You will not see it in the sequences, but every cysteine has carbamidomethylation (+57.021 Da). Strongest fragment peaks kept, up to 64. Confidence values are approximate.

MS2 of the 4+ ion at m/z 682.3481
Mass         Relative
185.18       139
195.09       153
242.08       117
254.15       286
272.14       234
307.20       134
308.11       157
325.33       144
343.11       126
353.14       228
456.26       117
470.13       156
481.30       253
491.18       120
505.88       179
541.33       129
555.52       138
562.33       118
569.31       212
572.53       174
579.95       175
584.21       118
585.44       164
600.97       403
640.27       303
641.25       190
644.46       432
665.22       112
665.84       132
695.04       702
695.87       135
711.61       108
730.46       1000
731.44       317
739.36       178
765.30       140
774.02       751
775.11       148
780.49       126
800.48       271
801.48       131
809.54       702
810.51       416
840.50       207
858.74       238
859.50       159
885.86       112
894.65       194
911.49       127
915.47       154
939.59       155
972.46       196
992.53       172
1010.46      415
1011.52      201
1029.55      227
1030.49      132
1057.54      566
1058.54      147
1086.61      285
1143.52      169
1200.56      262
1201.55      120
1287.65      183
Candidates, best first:
* LASVPSGGGGGVAVASATSGGGGGGGAPAAESKK, probability 0.99
Elemental formula: C112H188N36O43 | Precursor error: +0.1 ppm | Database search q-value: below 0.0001 | Neutral mass: 2725.363 Da | Residues whose order the peaks leave open: L1-A2, V4-V12, S16-A17, G25-A27, P28-A29, E31-K34
Fragment annotation: {"185.18": "b2", "254.15": "b3-H2O", "272.14": "b3", "353.14": "b4-H2O", "491.18": "y4", "555.52": "b6 or b14++", "562.33": "y5", "572.53": "y14++", "600.97": "y15++", "644.46": "y16++", "695.04": "y17++", "711.61": "b18-H2O++", "730.46": "y7", "731.44": "y7 isotope", "774.02": "y19++", "809.54": "y20++", "840.50": "b11 or y9-H2O", "894.65": "y22++", "911.49": "a12", "915.47": "y10", "939.59": "b12", "972.46": "y11 or y24++", "1010.46": "b13", "1011.52": "b13 isotope", "1029.55": "y12 or y26++", "1086.61": "y13 or y28++", "1143.52": "y14", "1200.56": "y15", "1201.55": "y15 isotope", "1287.65": "y16"}

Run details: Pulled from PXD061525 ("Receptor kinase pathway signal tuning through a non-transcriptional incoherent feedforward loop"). The biological source of the sample is Arabidopsis thaliana. Digestion enzyme: trypsin. The instrument in this experiment was Orbitrap Fusion. Fragments were measured at unit resolution, so match them within 0.5 m/z.